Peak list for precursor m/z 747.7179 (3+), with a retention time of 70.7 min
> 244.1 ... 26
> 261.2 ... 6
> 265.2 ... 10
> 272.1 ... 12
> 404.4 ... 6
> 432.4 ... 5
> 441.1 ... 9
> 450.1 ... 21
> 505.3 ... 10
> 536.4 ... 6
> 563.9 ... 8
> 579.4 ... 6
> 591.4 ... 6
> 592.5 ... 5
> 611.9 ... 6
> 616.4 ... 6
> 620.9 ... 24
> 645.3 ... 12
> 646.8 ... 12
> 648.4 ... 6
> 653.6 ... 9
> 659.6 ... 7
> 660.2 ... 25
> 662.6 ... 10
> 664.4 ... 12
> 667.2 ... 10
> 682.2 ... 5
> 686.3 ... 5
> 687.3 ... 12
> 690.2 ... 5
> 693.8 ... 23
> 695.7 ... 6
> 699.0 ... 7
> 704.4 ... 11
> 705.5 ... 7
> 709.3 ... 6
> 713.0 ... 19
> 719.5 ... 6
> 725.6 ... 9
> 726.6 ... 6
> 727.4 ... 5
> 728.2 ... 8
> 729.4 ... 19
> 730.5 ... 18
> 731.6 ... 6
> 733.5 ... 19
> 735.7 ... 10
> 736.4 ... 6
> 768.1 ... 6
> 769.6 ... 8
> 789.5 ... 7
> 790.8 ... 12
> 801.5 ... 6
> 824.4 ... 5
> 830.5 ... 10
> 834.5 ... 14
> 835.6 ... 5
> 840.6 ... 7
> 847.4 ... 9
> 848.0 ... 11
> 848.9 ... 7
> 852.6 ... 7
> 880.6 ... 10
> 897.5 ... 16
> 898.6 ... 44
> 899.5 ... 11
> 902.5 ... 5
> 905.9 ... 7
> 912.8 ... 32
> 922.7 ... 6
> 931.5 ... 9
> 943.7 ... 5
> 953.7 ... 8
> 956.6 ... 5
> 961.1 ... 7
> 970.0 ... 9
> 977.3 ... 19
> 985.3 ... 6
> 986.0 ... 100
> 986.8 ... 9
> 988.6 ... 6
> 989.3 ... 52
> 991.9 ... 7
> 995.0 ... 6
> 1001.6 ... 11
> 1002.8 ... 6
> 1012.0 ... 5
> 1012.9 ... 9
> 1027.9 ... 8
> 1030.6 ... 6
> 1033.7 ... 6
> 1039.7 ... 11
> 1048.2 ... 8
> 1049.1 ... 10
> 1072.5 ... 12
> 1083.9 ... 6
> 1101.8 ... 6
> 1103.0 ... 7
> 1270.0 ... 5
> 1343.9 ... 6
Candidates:
1) (+57.02)-TIFKDFYELEPHKFQNK [70%]
Precursor neutral mass: 2240.132 Da
Ions assigned: a2 or y2-NH3 (244.1), y2 (261.2), b2 (272.1), y8-H2O(2+) (505.3), y4 (536.4), b5-NH3 (645.3), y5 (664.4), b12(2+) (789.5), y12(2+) (790.8), y6 (801.5), y13(2+) (848.0), y7-H2O (880.6), y7 (898.6), y7+i (899.5), y15(2+) (986.0), b16(2+) (1048.2)

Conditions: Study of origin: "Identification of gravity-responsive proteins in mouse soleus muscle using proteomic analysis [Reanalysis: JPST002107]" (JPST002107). The origin of the sample is Mus musculus. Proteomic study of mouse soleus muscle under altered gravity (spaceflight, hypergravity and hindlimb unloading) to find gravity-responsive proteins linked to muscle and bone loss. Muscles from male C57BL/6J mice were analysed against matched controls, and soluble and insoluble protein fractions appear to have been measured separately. Sample details: strain: C57BL/6J; material: soleus muscle; treatment: spaceflight. Digestion was done with trypsin. Acquired on LTQ Orbitrap Elite. Fragment tolerance: 0.5 m/z.